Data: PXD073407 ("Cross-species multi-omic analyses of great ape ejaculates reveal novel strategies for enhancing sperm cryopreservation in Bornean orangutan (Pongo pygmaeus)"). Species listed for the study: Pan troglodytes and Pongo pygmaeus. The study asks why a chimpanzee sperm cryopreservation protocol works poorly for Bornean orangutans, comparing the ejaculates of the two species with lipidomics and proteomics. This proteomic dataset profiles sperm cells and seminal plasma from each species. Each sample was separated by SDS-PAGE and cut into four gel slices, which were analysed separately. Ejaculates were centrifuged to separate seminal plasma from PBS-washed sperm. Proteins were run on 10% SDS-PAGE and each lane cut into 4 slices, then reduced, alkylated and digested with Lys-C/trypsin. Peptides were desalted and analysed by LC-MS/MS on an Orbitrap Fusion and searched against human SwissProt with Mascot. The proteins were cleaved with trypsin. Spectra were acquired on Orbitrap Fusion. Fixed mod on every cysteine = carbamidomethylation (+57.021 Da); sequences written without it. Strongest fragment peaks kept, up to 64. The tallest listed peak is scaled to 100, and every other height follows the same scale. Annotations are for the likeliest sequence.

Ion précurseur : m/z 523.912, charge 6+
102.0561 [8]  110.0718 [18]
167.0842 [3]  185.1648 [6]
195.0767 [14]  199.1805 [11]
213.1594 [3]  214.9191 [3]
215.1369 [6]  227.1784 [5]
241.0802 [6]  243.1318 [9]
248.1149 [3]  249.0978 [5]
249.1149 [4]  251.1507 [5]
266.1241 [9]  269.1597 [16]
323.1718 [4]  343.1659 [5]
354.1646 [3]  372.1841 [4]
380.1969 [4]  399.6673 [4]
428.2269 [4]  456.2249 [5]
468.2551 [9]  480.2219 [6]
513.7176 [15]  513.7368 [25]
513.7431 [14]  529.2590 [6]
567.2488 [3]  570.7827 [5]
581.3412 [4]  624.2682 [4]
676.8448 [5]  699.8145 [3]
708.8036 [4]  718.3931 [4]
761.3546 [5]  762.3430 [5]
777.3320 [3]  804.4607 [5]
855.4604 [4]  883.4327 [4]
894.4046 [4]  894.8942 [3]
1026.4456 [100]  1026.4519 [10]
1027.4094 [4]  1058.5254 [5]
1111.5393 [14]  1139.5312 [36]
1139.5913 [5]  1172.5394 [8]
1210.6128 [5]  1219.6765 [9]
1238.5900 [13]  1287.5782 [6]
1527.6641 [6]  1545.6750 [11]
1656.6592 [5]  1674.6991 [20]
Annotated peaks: [(269.1597, "y2 +HL"), (468.2551, "y4 +AQ"), (581.3412, "y5 +L"), (718.3931, "y6 +H"), (855.4604, "y7 +H"), (428.2269, "y7^2"), (529.2590, "y9^2 +SD"), (1172.5394, "y10 +D"), (1287.5782, "y11 +D"), (708.8036, "y12^2 +E"), (1545.6750, "y13 +E"), (1674.6991, "y14 +E"), (894.4046, "y15^2 +I"), (266.1241, "b2 +HQ"), (399.6673, "b8^2"), (1026.4519, "b10 +LD"), (513.7368, "b10^2"), (1139.5312, "b11 +I"), (1238.5900, "b12 +V"), (251.1507, "y2-18"), (380.1969, "y3-17"), (699.8145, "y12-18^2"), (1527.6641, "y13-18"), (1656.6592, "y14-18"), (248.1149, "b2-18"), (249.0978, "b2-17"), (1111.5393, "a11"), (1210.6128, "a12"), (185.1648, "internal IV-28"), (213.1594, "internal IV"), (215.1369, "internal IE-28"), (243.1318, "internal IE"), (102.0561, "immonium E"), (110.0718, "immonium H")]
Top hit: HQHGSHGGLDIVIIEEEDDSDHHLAQHL 99%
Modified residues: none
Calculated monoisotopic mass: 3137.4551 Da
Matched intensity: 53%
Cleavages seen: 17 of 27
Observed mass: 3137.428 Da
Peptide ends: one end was not made by the enzyme
Residues whose order the peaks leave open: H1-Q2, H3-G8, L9-D10, S20-D21, A25-Q26, H27-L28